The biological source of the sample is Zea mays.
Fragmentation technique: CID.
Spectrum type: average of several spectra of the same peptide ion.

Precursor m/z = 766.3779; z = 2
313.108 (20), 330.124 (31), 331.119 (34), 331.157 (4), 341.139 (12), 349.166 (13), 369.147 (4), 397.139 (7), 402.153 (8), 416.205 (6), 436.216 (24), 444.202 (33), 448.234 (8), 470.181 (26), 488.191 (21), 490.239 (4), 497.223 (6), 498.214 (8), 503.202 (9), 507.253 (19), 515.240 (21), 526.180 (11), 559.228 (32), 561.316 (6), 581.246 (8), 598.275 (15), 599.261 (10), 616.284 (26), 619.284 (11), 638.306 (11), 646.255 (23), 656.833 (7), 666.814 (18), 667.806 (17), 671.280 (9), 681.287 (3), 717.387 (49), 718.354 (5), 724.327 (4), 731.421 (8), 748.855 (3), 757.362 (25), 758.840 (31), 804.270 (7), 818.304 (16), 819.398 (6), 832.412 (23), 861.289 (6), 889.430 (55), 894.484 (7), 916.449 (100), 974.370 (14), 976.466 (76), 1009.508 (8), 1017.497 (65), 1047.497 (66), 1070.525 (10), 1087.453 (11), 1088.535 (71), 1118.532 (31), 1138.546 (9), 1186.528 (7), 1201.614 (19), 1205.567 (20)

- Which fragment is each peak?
  b3-H2O	313.108
b3	331.119
a4	416.205
b4	444.202
y4	490.239
b5-H2O	497.223
b5-NH3	498.214
b5	515.240
b6-H2O	598.275
b6-NH3	599.261
b6	616.284
y5	619.284
y12-NH3^2+	656.833
internal-PTVEED	671.280
y6	718.354
precursor-H2O^2+	757.362
y7	819.398
y8	916.449
y9	1017.497
y10-H2O	1070.525
y10	1088.535
y11	1201.614

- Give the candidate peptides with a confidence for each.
  DSQIATPTVEEDVK
Match probability: 0.99

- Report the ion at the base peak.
  What appears at m/z 916.449 is y8, namely the last 8 residues (PTVEEDVK), charge 1+.